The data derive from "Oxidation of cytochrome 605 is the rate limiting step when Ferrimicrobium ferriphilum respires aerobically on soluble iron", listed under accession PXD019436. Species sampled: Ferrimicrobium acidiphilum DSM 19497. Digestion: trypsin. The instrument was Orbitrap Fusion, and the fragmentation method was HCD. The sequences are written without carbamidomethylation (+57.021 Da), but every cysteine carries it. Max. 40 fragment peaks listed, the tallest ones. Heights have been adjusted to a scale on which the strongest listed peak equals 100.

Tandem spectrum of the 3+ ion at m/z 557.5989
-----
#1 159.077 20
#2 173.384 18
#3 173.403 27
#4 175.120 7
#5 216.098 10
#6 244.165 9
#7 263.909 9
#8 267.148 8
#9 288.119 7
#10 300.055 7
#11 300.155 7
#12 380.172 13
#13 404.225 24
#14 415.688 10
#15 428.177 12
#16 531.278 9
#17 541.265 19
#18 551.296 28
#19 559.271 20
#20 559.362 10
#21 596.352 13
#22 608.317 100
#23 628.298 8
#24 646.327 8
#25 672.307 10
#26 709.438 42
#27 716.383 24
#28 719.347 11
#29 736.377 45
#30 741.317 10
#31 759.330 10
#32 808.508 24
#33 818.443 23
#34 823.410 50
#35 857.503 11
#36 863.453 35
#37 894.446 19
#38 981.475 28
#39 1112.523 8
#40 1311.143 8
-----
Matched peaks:
159.077	b_2
175.120	y_1
216.098	int. SQ
267.148	y_4-H2O²⁺
288.119	int. ATD
300.155	int. DAL
404.225	y_3
428.177	b_5-H2O
531.278	a_6
541.265	b_6-H2O
551.296	y_4
559.271	b_6
608.317	y_5
672.307	b_7-H2O
719.347	y_6-NH3
736.377	y_6
759.330	b_8-H2O
823.410	y_7
894.446	y_8
981.475	y_9
1112.523	y_10
Sequence: SATDALMSASQGFTQR (99%)
Formula: C68H111N21O26S | Calculated monoisotopic mass: 1669.7730 Da | Error: +1.1 ppm | Intensity explained: 59% | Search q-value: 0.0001 | Organism: Ferrimicrobium acidiphilum | Order taken from the database: S1-A2, T3-L6, T14-Q15
Probable co-eluting peptide: IARPASIVFTEELPK, 3+, precursor 557.65. Ions: y_2 244.165, b_6 596.352, b_7 709.438, y_6 716.383, b_8 808.508, y_7 863.453